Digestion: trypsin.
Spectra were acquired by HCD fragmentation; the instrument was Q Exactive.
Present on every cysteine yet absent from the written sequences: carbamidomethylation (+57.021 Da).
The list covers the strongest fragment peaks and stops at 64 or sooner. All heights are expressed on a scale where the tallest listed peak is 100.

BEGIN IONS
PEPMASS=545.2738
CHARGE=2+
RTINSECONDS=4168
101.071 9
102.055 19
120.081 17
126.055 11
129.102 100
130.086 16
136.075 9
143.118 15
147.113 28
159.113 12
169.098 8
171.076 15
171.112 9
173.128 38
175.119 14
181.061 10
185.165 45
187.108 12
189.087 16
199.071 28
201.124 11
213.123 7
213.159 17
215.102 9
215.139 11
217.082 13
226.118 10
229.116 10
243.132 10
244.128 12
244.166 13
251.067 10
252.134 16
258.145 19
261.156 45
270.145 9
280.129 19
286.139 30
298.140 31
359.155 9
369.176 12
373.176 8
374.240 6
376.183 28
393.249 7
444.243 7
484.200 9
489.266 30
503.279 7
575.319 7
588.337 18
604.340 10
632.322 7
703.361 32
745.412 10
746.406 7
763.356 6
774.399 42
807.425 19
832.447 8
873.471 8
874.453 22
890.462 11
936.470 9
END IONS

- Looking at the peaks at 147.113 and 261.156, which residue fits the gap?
  Observed difference: 114.043. Matching residue: asparagine (N). Residue mass: 114.043.

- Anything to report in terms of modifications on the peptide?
  Modifications to report: none.

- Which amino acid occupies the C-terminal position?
  Lysine [K].

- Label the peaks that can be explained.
  147.113 = y1, 261.156 = y2, 376.183 = y3, 489.266 = y4, 588.337 = y5, 703.361 = y6, 774.399 = y7, 873.471 = y8, 217.082 = b2, 129.102 = y1-H2O, 130.086 = y1-NH3, 244.128 = y2-NH3, 359.155 = y3-NH3, 199.071 = b2-H2O, 298.140 = b3-H2O, 369.176 = b4-H2O, 484.200 = b5-H2O, 102.055 = a1, 189.087 = a2, 258.145 = internal SVA, 286.139 = internal VAD

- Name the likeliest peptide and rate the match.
    ESVADVLDNK	0.99
Likely interfering peptide: VLELEENLK, charge 2, m/z 543.80; its peaks: 213.159 = b2, 374.240 = y3, 503.279 = y4, 632.322 = y5, 745.412 = y6, 874.453 = y7